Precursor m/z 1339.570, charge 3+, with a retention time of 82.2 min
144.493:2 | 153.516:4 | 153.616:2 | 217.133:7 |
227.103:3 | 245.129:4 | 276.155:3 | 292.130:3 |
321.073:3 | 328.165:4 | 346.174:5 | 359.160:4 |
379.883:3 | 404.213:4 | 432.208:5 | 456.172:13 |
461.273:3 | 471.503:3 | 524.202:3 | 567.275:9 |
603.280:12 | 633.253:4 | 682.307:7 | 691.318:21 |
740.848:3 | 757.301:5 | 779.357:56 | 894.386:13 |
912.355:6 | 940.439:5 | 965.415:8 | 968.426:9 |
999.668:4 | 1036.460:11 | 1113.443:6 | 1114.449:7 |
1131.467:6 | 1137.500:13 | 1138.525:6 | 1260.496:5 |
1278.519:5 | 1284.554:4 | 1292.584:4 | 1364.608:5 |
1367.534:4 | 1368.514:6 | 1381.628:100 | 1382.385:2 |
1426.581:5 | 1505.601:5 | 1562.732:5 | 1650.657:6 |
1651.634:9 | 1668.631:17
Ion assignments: 217.13: internal PF-CO, 227.10: internal PE, 245.13: internal PF, 276.16: y2+, 292.13: internal YQ, 328.17: internal PTF-H2O, 346.17: internal PTF, 404.21: y3+, 456.17: internal PEND, 567.28: y4+, 603.28: internal PFTAAD, 633.25: internal PDYQE, 682.31: y5+, 691.32: y12++, 740.85: y13++, 757.30: b7+, 779.36: y6+, 894.39: y7+, 965.42: y8+, 1036.46: y9+, 1113.44: b10-H2O+, 1114.45: b10-NH3+, 1131.47: b10+, 1137.50: y10+, 1260.50: b11-H2O+, 1278.52: b11+, 1284.55: y11+, 1364.61: y12-NH3+, 1381.63: y12+, 1650.66: b14-H2O+, 1651.63: b14-NH3+, 1668.63: b14+
Possible sequences:
1) EATPENDPNYFM[+15.9949]NEPTFYTSDGVPFTAADPDYQEK - fairly confident
Modifications: oxidation on M12
Elemental formula: C178H246N40O65S
Backbone bonds with an ion: 16 of 34
Protein: Polyadenylate-binding protein-interacting protein 1 (PAIP1, Q9H074)
Residues: 388-422
Residues the ladder does not order: E1-D7, P8-Y10, M12-E14, P15-G22, E34-K35

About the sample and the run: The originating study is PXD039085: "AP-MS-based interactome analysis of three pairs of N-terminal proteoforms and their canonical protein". Sample origin: Homo sapiens. Experimental condition: strain: HEK293T; material: cells (anti-FLAG pull-down from lysate); treatment: bait PAIP1-FLAG canonical (full-length). Proteins were cut into peptides with trypsin. Fragmentation was carried out by HCD, with Q Exactive HF as the instrument.